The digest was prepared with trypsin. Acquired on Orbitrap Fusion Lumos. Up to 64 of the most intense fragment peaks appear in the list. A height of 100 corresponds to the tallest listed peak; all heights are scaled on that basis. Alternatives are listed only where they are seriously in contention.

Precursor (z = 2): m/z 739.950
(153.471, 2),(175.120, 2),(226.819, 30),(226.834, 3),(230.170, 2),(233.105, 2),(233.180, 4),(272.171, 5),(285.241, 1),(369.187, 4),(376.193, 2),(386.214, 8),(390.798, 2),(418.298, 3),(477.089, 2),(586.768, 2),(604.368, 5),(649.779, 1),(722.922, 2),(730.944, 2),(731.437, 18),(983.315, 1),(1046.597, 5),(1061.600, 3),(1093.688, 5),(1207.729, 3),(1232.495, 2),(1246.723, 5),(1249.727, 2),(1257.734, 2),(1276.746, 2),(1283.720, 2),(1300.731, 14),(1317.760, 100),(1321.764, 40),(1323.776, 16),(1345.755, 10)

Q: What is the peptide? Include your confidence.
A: [+304.2071]-LK[+304.2071]NENPR (0.90)

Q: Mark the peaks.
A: y1 175.120, y2 272.171, y3-NH3 369.187, y3 386.214, b1 418.298, b5^2 604.368, precursor-H2O^2 730.944, precursor-NH3^2 731.437, y6 1061.600, b4 1093.688, b5 1207.729

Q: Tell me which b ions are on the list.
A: b1, b4 and b5.

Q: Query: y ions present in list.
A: y1, y2, y3 and y6.